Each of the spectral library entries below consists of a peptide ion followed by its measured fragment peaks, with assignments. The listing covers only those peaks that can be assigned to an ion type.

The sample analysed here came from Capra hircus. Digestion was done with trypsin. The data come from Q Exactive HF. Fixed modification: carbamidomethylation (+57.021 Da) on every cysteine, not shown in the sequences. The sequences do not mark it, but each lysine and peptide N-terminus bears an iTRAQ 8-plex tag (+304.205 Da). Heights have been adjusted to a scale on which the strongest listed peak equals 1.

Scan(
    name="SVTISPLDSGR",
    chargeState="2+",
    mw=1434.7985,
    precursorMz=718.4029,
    msms=[(112.087,0.07,"R-NH3 immonium"),(158.092,0.14,"y1-NH3"),(175.119,0.31,"y1"),(215.114,0.06,"y2-NH3"),(232.140,0.05,"y2"),(319.172,1.00,"y3"),(326.170,0.13,"internal PLD"),(364.246,0.05,"a1"),(392.241,0.30,"b1"),(413.202,0.10,"internal SPLD"),(417.173,0.07,"y4-NH3"),(434.195,0.06,"y4"),(463.313,0.08,"a2"),(473.297,0.06,"b2-H2O"),(491.310,0.12,"b2"),(574.351,0.12,"b3-H2O"),(592.358,0.15,"b3"),(627.308,0.15,"y6-NH3"),(644.337,0.19,"y6"),(705.438,0.06,"b4"),(714.347,0.06,"y7-NH3"),(731.369,0.22,"y7"),(774.461,0.08,"b5-H2O"),(792.475,0.10,"b5"),(844.454,0.14,"y8"),(945.498,0.29,"y9"),(1044.568,0.18,"y10")]
)
Probability: 99%

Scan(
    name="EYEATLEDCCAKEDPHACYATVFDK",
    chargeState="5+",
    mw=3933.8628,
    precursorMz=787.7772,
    msms=[(102.055,0.25,"E immonium"),(110.071,0.22,"H immonium"),(133.043,0.10,"C(cam) immonium"),(136.076,0.33,"Y immonium"),(155.081,0.05,"internal AT-H2O"),(173.092,0.05,"internal AT"),(187.145,0.08,"internal TL-CO"),(207.124,0.15,"internal PH-CO"),(215.140,0.05,"internal TL"),(232.076,0.06,"internal CA"),(235.120,0.55,"internal PH"),(263.103,0.12,"internal FD"),(283.673,0.05,"y2++"),(293.115,0.07,"internal YE"),(305.209,0.21,"intact tag"),(306.155,0.13,"internal PHA"),(357.209,0.10,"y3++"),(434.251,0.76,"b1"),(451.315,0.92,"y1"),(466.186,0.17,"internal PHAC"),(566.342,1.00,"y2"),(569.321,0.08,"a2"),(597.316,0.39,"b2"),(629.250,0.11,"internal PHACY"),(677.373,0.09,"internal KED"),(698.360,0.07,"a3"),(700.285,0.12,"internal PHACYA"),(713.411,0.73,"y3"),(726.358,0.56,"b3"),(748.410,0.07,"internal AKED"),(769.399,0.05,"a4"),(797.395,0.38,"b4"),(806.908,0.07,"y11++"),(812.478,0.08,"y4"),(853.072,0.08,"b16+++"),(876.745,0.05,"b17+++"),(880.433,0.28,"b5-H2O"),(898.444,0.26,"b5"),(930.097,0.06,"b18+++"),(993.519,0.07,"b6-H2O"),(1011.529,0.10,"b6"),(1039.996,0.05,"b12++"),(1104.516,0.05,"b13++"),(1140.565,0.07,"b7"),(1153.033,0.07,"b14-H2O++"),(1153.533,0.12,"b14-NH3++"),(1162.036,0.54,"b14++"),(1255.600,0.11,"b8")]
)
Probability: 99%